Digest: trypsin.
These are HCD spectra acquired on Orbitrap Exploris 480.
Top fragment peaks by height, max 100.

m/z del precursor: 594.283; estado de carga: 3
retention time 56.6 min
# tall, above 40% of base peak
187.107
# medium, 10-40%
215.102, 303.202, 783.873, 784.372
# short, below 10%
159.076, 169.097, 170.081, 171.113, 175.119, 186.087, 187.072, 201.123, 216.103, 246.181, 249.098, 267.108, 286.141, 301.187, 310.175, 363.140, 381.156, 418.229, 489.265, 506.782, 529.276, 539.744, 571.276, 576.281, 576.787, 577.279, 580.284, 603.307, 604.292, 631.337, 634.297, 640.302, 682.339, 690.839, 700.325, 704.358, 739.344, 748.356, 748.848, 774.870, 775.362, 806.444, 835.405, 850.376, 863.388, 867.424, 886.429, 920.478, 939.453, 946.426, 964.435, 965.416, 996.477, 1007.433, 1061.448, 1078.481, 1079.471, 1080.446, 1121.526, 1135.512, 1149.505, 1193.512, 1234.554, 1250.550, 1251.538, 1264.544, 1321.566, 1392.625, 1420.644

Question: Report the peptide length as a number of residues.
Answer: Number of residues: 16.

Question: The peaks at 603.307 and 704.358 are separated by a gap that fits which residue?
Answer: Difference 101.051, in line with threonine (T) (residue mass 101.048).

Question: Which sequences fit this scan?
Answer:
1. DVADLDREYTNADGVK (secure)

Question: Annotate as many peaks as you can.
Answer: {"159.076": "int AD-CO", "171.113": "int VA", "186.087": "int NA", "187.072": "int AD", "187.107": "a2", "215.102": "b2", "216.103": "b2 iso1", "246.181": "y2", "286.141": "b3", "303.202": "y3", "418.229": "y4", "489.265": "y5", "576.787": "y10++", "603.307": "y6", "634.297": "y11++", "690.839": "y12++", "704.358": "y7", "739.344": "y13-H2O++", "748.356": "y13++", "774.870": "y14-H2O++", "775.362": "y14-NH3++", "783.873": "y14++", "784.372": "y14++ iso1", "867.424": "y8", "1250.550": "y11-NH3"}

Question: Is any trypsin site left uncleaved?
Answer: Count: 1. Location: after R7.

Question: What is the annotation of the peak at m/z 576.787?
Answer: m/z 576.787 is assigned as y10++, that is, the last 10 residues (REYTNADGVK), charge 2+.

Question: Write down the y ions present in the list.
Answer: y2, y3, y4, y5, y6, y7, y8, y10, y11, y12, y13 and y14.